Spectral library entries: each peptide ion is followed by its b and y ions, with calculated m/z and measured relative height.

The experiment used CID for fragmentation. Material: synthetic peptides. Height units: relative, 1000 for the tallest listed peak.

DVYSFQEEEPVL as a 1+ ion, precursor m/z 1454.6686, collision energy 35
```
- 715.351 ... 20 <y6>
- 740.325 ... 30 <b6>
- 843.409 ... 30 <y7>
- 869.368 ... 90 <b7>
- 998.410 ... 160 <b8>
- 1077.510 ... 20 <y9>
- 1127.453 ... 1000 <b9>
- 1224.505 ... 30 <b10>
- 1240.573 ... 40 <y10>
- 1323.574 ... 410 <b11>
```

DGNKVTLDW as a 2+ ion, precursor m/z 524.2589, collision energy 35
```
- 205.097 ... 470 <y1>
- 287.099 ... 30 <b3>
- 320.124 ... 700 <y2>
- 364.701 ... 20 <b7^2>
- 415.194 ... 170 <b4>
- 422.214 ... 80 <b8^2>
- 433.208 ... 170 <y3>
- 438.235 ... 20 <y7^2>
- 466.745 ... 40 <y8^2>
- 514.262 ... 340 <b5>
- 534.256 ... 130 <y4>
- 615.310 ... 250 <b6>
- 633.324 ... 210 <y5>
- 728.394 ... 660 <b7>
- 761.419 ... 60 <y6>
- 843.421 ... 1000 <b8>
- 875.462 ... 30 <y7>
```

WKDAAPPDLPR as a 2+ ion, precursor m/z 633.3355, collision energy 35
```
- 272.172 ... 20 <y2>
- 299.171 ... 20 <y5^2>
- 315.182 ... 80 <b2>
- 385.256 ... 180 <y3>
- 430.208 ... 70 <b3>
- 500.283 ... 20 <y4>
- 501.246 ... 70 <b4>
- 540.296 ... 60 <y10^2>
- 572.283 ... 520 <b5>
- 597.336 ... 50 <y5>
- 669.336 ... 20 <b6>
- 694.388 ... 1000 <y6>
- 765.425 ... 160 <y7>
- 766.388 ... 60 <b7>
- 836.462 ... 130 <y8>
- 881.415 ... 150 <b8>
- 951.489 ... 460 <y9>
- 994.499 ... 20 <b9>
- 1091.552 ... 20 <b10>
```

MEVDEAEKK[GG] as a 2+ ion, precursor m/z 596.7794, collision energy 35
```
- 261.090 ... 800 <b2>
- 360.159 ... 220 <b3>
- 389.251 ... 230 <y2>
- 417.204 ... 60 <y6^2>
- 466.705 ... 190 <b8^2>
- 475.186 ... 180 <b4>
- 518.293 ... 260 <y3>
- 531.259 ... 80 <y8^2>
- 589.330 ... 390 <y4>
- 604.228 ... 30 <b5>
- 675.265 ... 90 <b6>
- 718.373 ... 310 <y5>
- 804.308 ... 150 <b7>
- 833.400 ... 810 <y6>
- 932.468 ... 1000 <y7>
- 1061.511 ... 70 <y8>
```

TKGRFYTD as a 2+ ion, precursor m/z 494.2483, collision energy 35
```
- 230.150 ... 90 <b2>
- 235.092 ... 120 <y2>
- 377.206 ... 100 <b6^2>
- 379.677 ... 10 <y6^2>
- 398.156 ... 40 <y3>
- 427.730 ... 710 <b7^2>
- 443.272 ... 40 <b4>
- 443.725 ... 230 <y7^2>
- 545.224 ... 10 <y4>
- 590.341 ... 50 <b5>
- 701.325 ... 20 <y5>
- 753.404 ... 250 <b6>
- 758.347 ... 1000 <y6>
- 854.452 ... 20 <b7>
```

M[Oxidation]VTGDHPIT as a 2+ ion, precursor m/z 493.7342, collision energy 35
```
- 247.111 ... 310 <b2>
- 320.158 ... 10 <y6^2>
- 329.137 ... 10 <b6^2>
- 330.202 ... 110 <y3>
- 348.159 ... 100 <b3>
- 370.682 ... 20 <y7^2>
- 377.663 ... 40 <b7^2>
- 405.180 ... 30 <b4>
- 420.217 ... 260 <y8^2>
- 434.205 ... 660 <b8^2>
- 467.261 ... 110 <y4>
- 520.207 ... 30 <b5>
- 582.288 ... 50 <y5>
- 639.310 ... 250 <y6>
- 657.266 ... 160 <b6>
- 740.357 ... 1000 <y7>
- 754.319 ... 30 <b7>
- 839.426 ... 40 <y8>
- 867.403 ... 100 <b8>
```

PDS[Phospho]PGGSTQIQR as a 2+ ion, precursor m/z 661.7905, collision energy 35
```
- 303.178 ... 20 <y2>
- 380.085 ... 80 <b3>
- 416.262 ... 20 <y3>
- 472.251 ... 30 <y9^2>
- 534.160 ... 20 <b5>
- 544.320 ... 20 <y4>
- 555.751 ... 10 <y10^2>
- 591.181 ... 10 <b6>
- 613.264 ... 1000 <y11^2>
- 645.368 ... 40 <y5>
- 732.400 ... 20 <y6>
- 789.421 ... 80 <y7>
- 846.443 ... 20 <y8>
- 943.496 ... 160 <y9>
```

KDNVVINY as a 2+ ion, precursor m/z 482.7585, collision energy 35
```
- 182.081 ... 210 <y1>
- 229.124 ... 20 <b4^2>
- 278.658 ... 60 <b5^2>
- 296.124 ... 630 <y2>
- 335.200 ... 40 <b6^2>
- 392.222 ... 140 <b7^2>
- 409.208 ... 370 <y3>
- 457.241 ... 290 <b4>
- 508.277 ... 280 <y4>
- 556.309 ... 580 <b5>
- 669.393 ... 1000 <b6>
- 783.436 ... 550 <b7>
```

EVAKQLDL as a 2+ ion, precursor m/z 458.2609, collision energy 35
```
- 132.102 ... 105 <y1>
- 229.118 ... 211 <b2>
- 247.129 ... 1000 <y2>
- 300.155 ... 13 <b3>
- 335.200 ... 26 <b6^2>
- 344.205 ... 132 <y6^2>
- 360.213 ... 132 <y3>
- 392.714 ... 171 <b7^2>
- 393.740 ... 39 <y7^2>
- 428.250 ... 13 <b4>
- 488.271 ... 447 <y4>
- 556.309 ... 26 <b5>
- 616.366 ... 329 <y5>
- 669.393 ... 118 <b6>
- 687.404 ... 382 <y6>
- 784.420 ... 171 <b7>
- 786.472 ... 26 <y7>
```

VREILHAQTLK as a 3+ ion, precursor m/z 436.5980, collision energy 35
```
- 147.113 ... 175 <y1>
- 256.177 ... 25 <b2>
- 260.197 ... 50 <y2>
- 349.203 ... 587 <y6^2>
- 361.245 ... 800 <y3>
- 374.727 ... 575 <b6^2>
- 385.219 ... 88 <b3>
- 405.745 ... 50 <y7^2>
- 410.245 ... 275 <b7^2>
- 462.287 ... 50 <y8^2>
- 474.275 ... 413 <b8^2>
- 489.303 ... 150 <y4>
- 498.303 ... 262 <b4>
- 524.799 ... 612 <b9^2>
- 526.809 ... 38 <y9^2>
- 560.340 ... 1000 <y5>
- 581.341 ... 450 <b10^2>
- 604.859 ... 38 <y10^2>
- 611.388 ... 888 <b5>
- 697.399 ... 200 <y6>
- 748.446 ... 88 <b6>
- 819.484 ... 75 <b7>
```

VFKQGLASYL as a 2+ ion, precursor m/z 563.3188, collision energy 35
```
- 247.144 ... 180 <b2>
- 295.165 ... 250 <y2>
- 375.239 ... 50 <b3>
- 382.197 ... 130 <y3>
- 416.240 ... 30 <b8^2>
- 440.250 ... 30 <y8^2>
- 453.234 ... 200 <y4>
- 497.771 ... 390 <b9^2>
- 503.298 ... 110 <b4>
- 513.785 ... 300 <y9^2>
- 623.340 ... 50 <y6>
- 673.403 ... 360 <b6>
- 744.440 ... 380 <b7>
- 751.398 ... 260 <y7>
- 831.472 ... 330 <b8>
- 879.493 ... 1000 <y8>
- 994.536 ... 90 <b9>
- 1026.562 ... 90 <y9>
```

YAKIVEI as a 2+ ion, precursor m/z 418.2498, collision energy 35
```
- 132.102 ... 190 <y1>
- 235.108 ... 180 <b2>
- 261.145 ... 90 <y2>
- 288.181 ... 20 <b5^2>
- 352.703 ... 290 <b6^2>
- 360.213 ... 50 <y3>
- 363.203 ... 30 <b3>
- 473.297 ... 20 <y4>
- 476.287 ... 60 <b4>
- 575.355 ... 310 <b5>
- 601.392 ... 380 <y5>
- 672.429 ... 60 <y6>
- 704.398 ... 1000 <b6>
```